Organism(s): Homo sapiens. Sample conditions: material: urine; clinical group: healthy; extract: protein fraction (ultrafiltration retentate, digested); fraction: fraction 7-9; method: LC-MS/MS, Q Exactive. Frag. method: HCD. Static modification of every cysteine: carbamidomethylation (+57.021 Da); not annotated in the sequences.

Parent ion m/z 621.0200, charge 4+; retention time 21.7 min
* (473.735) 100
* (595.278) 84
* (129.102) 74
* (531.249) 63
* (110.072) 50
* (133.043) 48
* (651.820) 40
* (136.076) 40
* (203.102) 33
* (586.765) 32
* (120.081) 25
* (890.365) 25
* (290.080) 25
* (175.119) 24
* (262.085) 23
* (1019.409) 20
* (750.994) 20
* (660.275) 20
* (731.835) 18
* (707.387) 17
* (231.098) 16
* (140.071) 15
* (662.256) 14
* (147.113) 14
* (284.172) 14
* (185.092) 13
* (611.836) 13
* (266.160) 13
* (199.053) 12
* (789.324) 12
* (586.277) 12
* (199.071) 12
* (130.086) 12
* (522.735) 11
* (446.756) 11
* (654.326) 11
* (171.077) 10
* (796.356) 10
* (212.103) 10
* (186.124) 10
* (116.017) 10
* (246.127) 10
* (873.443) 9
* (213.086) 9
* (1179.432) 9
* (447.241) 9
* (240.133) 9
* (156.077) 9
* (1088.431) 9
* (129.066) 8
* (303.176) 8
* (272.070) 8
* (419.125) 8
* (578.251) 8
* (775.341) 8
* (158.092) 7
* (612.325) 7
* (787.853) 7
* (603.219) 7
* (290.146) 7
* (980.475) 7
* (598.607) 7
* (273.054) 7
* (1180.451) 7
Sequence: TECRDIDECLQN[Deamidated]GRICNNGR (confidence 98%)
Mods: deamidation on N12; Chemical formula: C94H157N35O38S3; Calculated mass: 2480.0591 Da; Mass error: -3.3 ppm; Matched intensity: 53%; Protein: Fibrillin-1 (FBN1, P35555); Residues: 526-545; Organism: Homo sapiens; Measured neutral mass: 2480.051 Da; Order not fixed by the main ion series: T1-E2, C3-D5, G13-G19
Ion assignments: 133.043 Imm-C(cam); 158.092 y1-NH3; 175.119 y1; 203.102 a2; 213.086 b2-H2O; 231.098 b2; 262.085 int EC-CO; 272.070 int EC-H2O; 290.080 int EC; 473.735 y8++; 522.735 y9-NH3++; 531.249 y9++; 586.765 y10-NH3++; 595.278 y10++; 651.820 y11++; 662.256 b5; 731.835 y12++; 750.994 y18+++; 775.341 b6; 796.356 y13++; 890.365 b7; 1019.409 b8; 1179.432 b9